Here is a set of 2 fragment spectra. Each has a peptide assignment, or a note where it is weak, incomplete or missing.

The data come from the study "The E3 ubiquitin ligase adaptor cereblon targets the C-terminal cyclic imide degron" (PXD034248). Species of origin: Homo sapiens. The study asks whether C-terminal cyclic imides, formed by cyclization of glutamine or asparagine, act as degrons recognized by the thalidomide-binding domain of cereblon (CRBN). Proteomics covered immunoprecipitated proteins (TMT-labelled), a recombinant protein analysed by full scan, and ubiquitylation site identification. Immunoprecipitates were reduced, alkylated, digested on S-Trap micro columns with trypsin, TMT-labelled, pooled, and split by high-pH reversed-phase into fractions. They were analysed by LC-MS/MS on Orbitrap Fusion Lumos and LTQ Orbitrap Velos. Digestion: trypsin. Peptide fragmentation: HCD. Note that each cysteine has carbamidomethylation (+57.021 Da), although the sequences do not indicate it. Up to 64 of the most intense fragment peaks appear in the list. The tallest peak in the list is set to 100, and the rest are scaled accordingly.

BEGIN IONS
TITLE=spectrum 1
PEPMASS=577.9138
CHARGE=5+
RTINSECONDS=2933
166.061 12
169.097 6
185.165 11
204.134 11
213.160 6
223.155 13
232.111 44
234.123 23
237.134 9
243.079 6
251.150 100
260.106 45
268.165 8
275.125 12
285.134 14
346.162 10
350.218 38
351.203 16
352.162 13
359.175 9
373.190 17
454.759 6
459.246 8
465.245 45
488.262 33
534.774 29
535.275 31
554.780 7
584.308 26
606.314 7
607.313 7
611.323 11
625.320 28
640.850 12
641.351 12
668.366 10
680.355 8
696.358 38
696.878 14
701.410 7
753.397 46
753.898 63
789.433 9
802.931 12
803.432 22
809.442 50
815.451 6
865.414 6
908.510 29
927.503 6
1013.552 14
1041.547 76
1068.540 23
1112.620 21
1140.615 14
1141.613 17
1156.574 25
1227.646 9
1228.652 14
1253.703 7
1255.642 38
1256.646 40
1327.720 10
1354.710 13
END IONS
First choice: LHVDPENFRLLGNVLVCVLAHHFGK at M+1
Probability: 0.90
Intensity explained: 67%
Protein: Hemoglobin subunit beta (HBB, P68871)
Residues: 97-121
Neutral mass: 2884.533 Da (M+1 peak)
Interpreted peaks: int VL-CO at 185.165 | y2 at 204.134 | int VL at 213.160 | a2 at 223.155 | int VC-CO at 232.111 | int HV at 237.134 | b2 at 251.150 | int VC at 260.106 | int HH at 275.125 | int HF at 285.134 | int AHH at 346.162 | b3 at 350.218 | y3 at 351.203 | int HVD at 352.162 | int VCV at 359.175 | int LVC at 373.190 | y8²⁺ at 454.759 | int LAHH at 459.246 | b4 at 465.245 | y4 at 488.262 | y9²⁺ at 534.774 | y9²⁺ iso1 at 535.275 | b9²⁺ at 554.780 | y10²⁺ at 584.308 | b10²⁺ at 611.323 | y5 at 625.320 | y11²⁺ at 640.850 | y11²⁺ iso1 at 641.351 | y6 at 696.358 | b13²⁺ at 753.397 | b13²⁺ iso1 at 753.898 | b14²⁺ at 802.931 | b14²⁺ iso1 at 803.432 | y7 at 809.442 | y8 at 908.510 | y9 at 1068.540

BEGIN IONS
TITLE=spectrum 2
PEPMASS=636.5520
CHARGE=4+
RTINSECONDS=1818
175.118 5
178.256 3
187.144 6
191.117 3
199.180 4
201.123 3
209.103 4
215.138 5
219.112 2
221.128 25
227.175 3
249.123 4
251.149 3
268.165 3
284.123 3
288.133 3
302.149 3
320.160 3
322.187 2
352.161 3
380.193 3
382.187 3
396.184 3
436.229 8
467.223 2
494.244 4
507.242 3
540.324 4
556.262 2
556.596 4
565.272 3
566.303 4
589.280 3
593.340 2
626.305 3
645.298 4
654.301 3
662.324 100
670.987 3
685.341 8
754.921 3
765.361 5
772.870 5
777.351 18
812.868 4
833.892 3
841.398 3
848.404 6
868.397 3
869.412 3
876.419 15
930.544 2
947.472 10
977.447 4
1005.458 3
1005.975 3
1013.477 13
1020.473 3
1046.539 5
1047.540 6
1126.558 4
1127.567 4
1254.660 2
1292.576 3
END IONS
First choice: none found
Neutral mass: 2542.179 Da